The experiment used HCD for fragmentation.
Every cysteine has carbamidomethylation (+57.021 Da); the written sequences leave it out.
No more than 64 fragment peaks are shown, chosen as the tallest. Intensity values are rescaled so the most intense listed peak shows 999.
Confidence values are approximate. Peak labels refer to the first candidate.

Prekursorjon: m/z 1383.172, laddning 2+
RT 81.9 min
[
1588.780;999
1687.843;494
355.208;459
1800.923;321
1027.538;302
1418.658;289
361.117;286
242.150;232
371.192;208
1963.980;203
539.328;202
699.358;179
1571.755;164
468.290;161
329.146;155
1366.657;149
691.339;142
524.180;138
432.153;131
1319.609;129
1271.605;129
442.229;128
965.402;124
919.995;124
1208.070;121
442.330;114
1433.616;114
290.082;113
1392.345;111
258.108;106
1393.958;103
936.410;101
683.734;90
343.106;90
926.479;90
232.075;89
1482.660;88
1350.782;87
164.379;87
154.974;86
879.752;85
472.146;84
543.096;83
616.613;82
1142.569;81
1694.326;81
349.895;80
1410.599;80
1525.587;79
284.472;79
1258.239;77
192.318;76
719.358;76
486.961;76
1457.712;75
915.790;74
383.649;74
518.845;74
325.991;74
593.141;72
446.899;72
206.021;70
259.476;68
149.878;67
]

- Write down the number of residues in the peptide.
  Number of residues: 24.

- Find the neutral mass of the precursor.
  That works out to 2764.329 Da: (m/z − 1.00728) × 2.

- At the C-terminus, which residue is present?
  Lysine (K).

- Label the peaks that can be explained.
  - y3, 355.208
- y4, 468.290
- y5, 539.328
- y6, 699.358
- y8, 926.479
- y9, 1027.538
- y10, 1142.569
- y11, 1271.605
- y12, 1418.658
- y14, 1588.780
- y15, 1687.843
- y16, 1800.923
- y17, 1963.980
- b2, 242.150
- b3, 371.192
- b4, 442.229
- b8, 965.402
- y14-NH3, 1571.755
- internal AC, 232.075
- internal QE, 258.108
- internal CE, 290.082
- internal QEA, 329.146
- internal EAC-H2O, 343.106
- internal EAC, 361.117
- internal ACEA, 432.153
- internal CEAY, 524.180

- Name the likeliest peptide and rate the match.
  LQEACEAYLVGLFEDTNLCAIHAK [firm]

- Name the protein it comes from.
  Histone H3.1 (H3C1, P68431), residues 93 to 116.